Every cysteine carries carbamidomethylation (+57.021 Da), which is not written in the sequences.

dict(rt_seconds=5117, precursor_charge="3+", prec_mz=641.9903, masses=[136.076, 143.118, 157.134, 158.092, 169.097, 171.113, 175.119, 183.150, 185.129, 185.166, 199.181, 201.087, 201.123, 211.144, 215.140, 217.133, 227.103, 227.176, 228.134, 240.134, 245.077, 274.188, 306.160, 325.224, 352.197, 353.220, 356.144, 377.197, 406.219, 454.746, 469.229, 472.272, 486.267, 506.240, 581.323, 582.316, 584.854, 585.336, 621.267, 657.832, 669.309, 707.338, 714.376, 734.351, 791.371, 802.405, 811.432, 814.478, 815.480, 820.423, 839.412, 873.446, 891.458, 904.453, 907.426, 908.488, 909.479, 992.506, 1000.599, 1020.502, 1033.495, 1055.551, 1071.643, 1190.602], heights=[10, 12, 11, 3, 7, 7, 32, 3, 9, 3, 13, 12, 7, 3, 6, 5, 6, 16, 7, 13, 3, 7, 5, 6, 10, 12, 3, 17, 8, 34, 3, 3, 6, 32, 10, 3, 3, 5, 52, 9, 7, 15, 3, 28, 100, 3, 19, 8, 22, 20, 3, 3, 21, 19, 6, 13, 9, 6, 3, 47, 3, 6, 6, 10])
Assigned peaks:
143.118	int(LG-CO)
157.134	int(LA-CO)
158.092	y1-NH3
171.113	int(LG)
175.119	y1
185.129	int(LA)
201.087	int(AE)
215.140	b2
227.103	int(PE)
245.077	int(DE)
306.160	y2
352.197	b3
356.144	int(PEE)
377.197	y3
469.229	int(PEEL)
506.240	y4
621.267	y5
669.309	int(PEELAE)
707.338	b6
734.351	y6
791.371	y7
802.405	b7-H2O
820.423	b7
873.446	b8-H2O
891.458	b8
904.453	y8
992.506	a9
1020.502	b9
1033.495	y9
1190.602	b11
Candidate peptides:
1. LTHPEELAELGLDEAMR 99%
Monoisotopic mass: 1922.9408 Da
Matched intensity: 63%
Bonds covered: 13 of 16
Order not fixed by the main ion series: L1-T2, P4-E6

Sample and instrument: This sample is of Paracoccus denitrificans PD1222 origin. Proteins were proteolysed with trypsin. The spectra were recorded on Q Exactive.